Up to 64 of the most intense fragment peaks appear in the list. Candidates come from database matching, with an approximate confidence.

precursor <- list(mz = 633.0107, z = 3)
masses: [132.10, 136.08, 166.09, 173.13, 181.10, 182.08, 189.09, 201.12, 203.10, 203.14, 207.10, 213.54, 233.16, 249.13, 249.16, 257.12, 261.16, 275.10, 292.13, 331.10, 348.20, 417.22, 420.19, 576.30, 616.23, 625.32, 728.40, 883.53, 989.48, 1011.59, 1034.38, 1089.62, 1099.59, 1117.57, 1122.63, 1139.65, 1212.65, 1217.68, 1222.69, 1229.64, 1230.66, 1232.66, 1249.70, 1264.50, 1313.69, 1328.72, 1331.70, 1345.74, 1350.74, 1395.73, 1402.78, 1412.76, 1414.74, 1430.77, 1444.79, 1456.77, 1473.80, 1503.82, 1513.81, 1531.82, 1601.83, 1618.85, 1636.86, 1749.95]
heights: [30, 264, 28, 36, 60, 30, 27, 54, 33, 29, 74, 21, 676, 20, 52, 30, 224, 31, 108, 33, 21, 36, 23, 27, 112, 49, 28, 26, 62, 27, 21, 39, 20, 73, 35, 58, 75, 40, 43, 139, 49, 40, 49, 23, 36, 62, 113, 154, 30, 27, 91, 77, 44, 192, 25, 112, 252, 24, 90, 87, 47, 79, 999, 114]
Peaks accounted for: y2+ +TS = 207.10; y10+ = 1089.62; y11+ +Q = 1217.68; y12+ +Q = 1345.74; y13+ +Q = 1473.80; y14+ +Y = 1636.86; y15+ +L = 1749.95; b2+ +FL = 261.16; b10++ = 625.32; y2-H2O+ = 189.09; y12-NH3+ = 1328.72; y13-NH3+ = 1456.77; y13-H2O++ = 728.40; y14-H2O+ = 1618.85; b9-NH3+ = 1117.57; a2+ = 233.16; int(TV-CO) = 173.13; int(TV) = 201.12; int(QQ) = 257.12; int(YQ) = 292.13; int(YQQ) = 420.19; imm(Y) = 136.08
Sequence: FLYQQQGRLDKLTVTS, 0.99
Mods: none | Calculated mass: 1896.0105 Da | Bond coverage: 8 of 15

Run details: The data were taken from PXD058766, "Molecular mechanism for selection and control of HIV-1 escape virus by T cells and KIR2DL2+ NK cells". Species in the dataset: Homo sapiens and Human immunodeficiency virus 1. Sample details: strain: CD4.221-C*12:02; material: B lymphoblastoid cells; treatment: HIV-1 NL4-3 infection; genotype: virus wild type; time: 3 days post infection; extract: HLA class I peptides (W6/32 immunoprecipitation); fraction: odd fraction pool. No protease was added before measurement. The experiment used Q Exactive HF as its mass spectrometer.